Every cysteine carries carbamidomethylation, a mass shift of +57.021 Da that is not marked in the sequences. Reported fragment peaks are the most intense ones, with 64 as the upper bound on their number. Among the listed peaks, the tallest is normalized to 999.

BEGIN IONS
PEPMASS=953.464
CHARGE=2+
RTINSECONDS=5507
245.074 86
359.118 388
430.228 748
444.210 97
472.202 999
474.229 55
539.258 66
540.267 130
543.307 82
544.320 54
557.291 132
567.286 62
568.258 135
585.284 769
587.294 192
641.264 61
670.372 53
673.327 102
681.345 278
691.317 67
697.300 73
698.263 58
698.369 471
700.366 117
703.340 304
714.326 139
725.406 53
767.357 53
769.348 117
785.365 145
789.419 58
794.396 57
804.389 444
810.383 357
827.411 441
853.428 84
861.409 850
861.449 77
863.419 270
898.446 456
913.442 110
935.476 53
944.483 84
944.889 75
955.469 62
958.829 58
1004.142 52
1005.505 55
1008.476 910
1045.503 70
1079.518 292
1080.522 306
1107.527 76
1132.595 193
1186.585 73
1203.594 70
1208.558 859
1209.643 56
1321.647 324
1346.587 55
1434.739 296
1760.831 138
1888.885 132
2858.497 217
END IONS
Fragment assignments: 430.228 y(4) | 543.307 y(5) +L | 703.340 y(6) +C | 804.389 y(7) +T | 861.409 y(8) +G | 1008.476 y(9) +F | 1079.518 y(10) +A | 540.267 y(10)(2+) | 1208.558 y(11) +E | 1321.647 y(12) +L | 1434.739 y(13) +L | 245.074 b(2) +DE | 359.118 b(3) +N | 472.202 b(4) +L | 585.284 b(5) +L | 698.369 b(6) +L | 827.411 b(7) +E | 898.446 b(8) +A | 1045.503 b(9) +F | 1203.594 b(11) +GT | 568.258 b(5)-NH3 | 681.345 b(6)-NH3 | 810.383 b(7)-NH3 | 1346.587 b(12)-NH3 | 444.210 a(4) | 557.291 a(5) | 670.372 a(6) | 1080.522 y(10) iso1
Candidate peptides:
  DENLLLEAFGTCLPDAK (high, 99%)
Chemical formula: C83H132N20O29S
Monoisotopic mass: 1904.9190 Da
Backbone bonds with an ion: 12 of 16

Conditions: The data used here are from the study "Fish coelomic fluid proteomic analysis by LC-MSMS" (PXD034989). Peptides were generated by digestion with trypsin. Analysis was carried out on timsTOF Pro.